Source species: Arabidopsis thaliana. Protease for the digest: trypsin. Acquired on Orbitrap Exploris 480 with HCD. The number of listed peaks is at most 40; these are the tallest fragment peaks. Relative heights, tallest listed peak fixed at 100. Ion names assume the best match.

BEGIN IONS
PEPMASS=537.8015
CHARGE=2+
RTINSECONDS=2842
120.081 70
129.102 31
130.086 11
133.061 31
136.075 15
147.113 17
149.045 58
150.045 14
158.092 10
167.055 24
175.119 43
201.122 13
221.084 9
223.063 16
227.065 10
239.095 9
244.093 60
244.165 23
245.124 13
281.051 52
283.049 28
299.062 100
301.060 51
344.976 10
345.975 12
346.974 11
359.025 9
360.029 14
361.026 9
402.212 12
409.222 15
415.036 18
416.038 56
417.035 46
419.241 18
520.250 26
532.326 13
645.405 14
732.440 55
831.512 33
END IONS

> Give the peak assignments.
175.119: y1, 419.241: y3, 532.326: y4, 645.405: y5, 732.440: y6, 831.512: y7, 244.093: b2, 158.092: y1-NH3, 402.212: y3-NH3, 227.065: b2-NH3, 120.081: F immonium

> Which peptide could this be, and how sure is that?
DQVSIIPFR
Posterior probability: 0.99